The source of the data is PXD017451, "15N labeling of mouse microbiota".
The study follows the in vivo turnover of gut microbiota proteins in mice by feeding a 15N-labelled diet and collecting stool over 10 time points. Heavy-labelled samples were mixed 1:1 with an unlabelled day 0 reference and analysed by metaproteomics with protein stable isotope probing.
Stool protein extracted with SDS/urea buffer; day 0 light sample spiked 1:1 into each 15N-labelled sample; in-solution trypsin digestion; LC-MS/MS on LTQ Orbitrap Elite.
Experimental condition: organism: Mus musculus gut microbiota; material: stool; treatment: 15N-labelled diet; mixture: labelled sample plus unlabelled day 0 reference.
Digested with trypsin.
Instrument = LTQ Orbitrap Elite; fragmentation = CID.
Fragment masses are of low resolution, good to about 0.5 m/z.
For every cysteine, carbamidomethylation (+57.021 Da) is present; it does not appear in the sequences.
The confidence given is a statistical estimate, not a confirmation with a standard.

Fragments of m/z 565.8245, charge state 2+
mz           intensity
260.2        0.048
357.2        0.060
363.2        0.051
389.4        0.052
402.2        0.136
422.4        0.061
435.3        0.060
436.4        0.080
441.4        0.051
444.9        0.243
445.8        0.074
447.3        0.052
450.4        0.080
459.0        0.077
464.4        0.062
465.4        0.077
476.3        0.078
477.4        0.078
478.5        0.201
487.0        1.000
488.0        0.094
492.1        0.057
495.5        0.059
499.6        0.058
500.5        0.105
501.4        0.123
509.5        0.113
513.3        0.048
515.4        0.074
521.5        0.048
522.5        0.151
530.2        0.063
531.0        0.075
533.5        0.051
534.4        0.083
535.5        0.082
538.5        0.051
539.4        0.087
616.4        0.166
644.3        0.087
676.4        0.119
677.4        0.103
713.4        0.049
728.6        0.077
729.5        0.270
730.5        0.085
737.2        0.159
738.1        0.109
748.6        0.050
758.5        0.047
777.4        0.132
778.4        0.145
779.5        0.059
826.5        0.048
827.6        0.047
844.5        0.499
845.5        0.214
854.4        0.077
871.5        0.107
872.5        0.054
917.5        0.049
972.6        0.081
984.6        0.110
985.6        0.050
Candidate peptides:
  SAKDIENLIK	0.99
Molecular formula: C49H87N13O17
Error: +0.1 ppm
Identified fragments:
487.0  y8++
844.5  y7
729.5  y6
845.5  y7 M+1
616.4  y5
522.5  y9++
402.2  b4
984.6  b9
871.5  b8
644.3  b6
730.5  y6 M+1
972.6  y8
854.4  b8-NH3
515.4  b5
872.5  b8 M+1
985.6  b9 M+1
826.5  y7-H2O
260.2  y2
758.5  b7